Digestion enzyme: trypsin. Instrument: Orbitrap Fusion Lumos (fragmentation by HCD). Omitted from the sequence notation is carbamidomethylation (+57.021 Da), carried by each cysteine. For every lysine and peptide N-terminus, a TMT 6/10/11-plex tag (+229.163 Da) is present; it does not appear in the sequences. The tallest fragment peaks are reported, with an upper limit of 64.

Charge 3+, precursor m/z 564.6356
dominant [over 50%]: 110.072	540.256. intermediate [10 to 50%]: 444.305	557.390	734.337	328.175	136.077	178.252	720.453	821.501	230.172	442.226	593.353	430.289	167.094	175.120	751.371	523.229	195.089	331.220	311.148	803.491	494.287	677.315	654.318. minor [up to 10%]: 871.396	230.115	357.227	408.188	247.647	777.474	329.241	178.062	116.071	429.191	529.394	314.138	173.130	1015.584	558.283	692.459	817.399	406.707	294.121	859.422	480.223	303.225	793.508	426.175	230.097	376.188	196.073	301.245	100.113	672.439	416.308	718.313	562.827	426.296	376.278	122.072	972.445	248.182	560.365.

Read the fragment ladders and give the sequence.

The precursor ion (m/z 564.6356, charge 3+) has a neutral mass of 1690.885 Da.

y ions, from the C-terminus, starting at water plus a proton (19.018):
y1 175.120: +156.102 = R
y2 328.175: +153.055 = H(+15.99)
y4 540.256: +212.081 = a mass that would fit D + P
y5 677.315: +137.059 = H
y6 734.337: +57.022 = G
y7 871.396: +137.059 = H
y8 972.445: +101.049 = T
Step from the last y ion to MH+: 719.45 = residues left unassigned

b ions: N-terminus first, starting mass one proton (1.007):
b1 331.220: +330.213 = T with the terminal +229.16
b2 444.305: +113.085 = L/I
b3 557.390: +113.085 = L/I
b4 720.453: +163.063 = Y
b5 821.501: +101.048 = T
b7 1015.584: +194.083 = a mass that would fit G + H

Together the steps give TLLYTHGH<gap 212.081>H(+15.99)R, with each open stretch written as its mass. Each L may be isoleucine.

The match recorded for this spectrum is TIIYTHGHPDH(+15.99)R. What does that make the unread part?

The gap of 212.081 is PD, calculated 212.080.
Calculated mass 1690.874 Da; observed 1690.885 Da.

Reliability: strong
Fragment ions: 175.120 y1 | 328.175 y2 | 540.256 y4 | 677.315 y5 | 734.337 y6 | 871.396 y7 | 972.445 y8 | 331.220 b1 | 444.305 b2 | 557.390 b3 | 720.453 b4 | 821.501 b5 | 1015.584 b7 | 311.148 y2-NH3 | 426.175 y3-NH3 | 523.229 y4-NH3 | 426.296 b2-H2O | 803.491 b5-H2O | 303.225 a1 | 416.308 a2 | 529.394 a3 | 692.459 a4 | 793.508 a5 | 167.094 int(HG-CO) | 195.089 int(HG) | 110.072 imm. H | 136.077 imm. Y | 230.172 tag ion